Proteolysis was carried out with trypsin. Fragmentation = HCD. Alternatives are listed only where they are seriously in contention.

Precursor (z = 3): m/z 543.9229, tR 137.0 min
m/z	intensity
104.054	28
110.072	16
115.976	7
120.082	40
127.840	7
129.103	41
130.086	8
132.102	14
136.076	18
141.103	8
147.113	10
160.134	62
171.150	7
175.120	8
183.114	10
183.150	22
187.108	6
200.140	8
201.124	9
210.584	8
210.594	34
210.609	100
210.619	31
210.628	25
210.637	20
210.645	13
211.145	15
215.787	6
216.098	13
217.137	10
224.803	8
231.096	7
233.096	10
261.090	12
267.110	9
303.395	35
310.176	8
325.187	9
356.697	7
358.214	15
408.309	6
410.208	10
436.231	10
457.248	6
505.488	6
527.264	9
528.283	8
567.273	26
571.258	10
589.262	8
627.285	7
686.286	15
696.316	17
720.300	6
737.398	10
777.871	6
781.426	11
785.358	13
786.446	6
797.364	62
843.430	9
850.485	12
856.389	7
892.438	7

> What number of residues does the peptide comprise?
The peptide is 13 residues long.

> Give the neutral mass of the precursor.
Evaluating 3 × (m/z − 1.00728) gives 1628.747 Da.

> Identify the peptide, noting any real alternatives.
MELTNMLTEMNFR (99%)

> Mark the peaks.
[(175.120, "y1"), (436.231, "y3"), (567.273, "y4"), (696.316, "y5"), (797.364, "y6"), (261.090, "b2"), (589.262, "b5"), (720.300, "b6"), (892.438, "y7-H2O"), (571.258, "b5-H2O"), (233.096, "a2"), (104.054, "imm(M)"), (120.082, "imm(F)")]

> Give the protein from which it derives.
Putative OPA3-like protein CG13603 (CG13601, Q9VCG3), residues 121 to 133 (other genes whose proteins hold it: 1).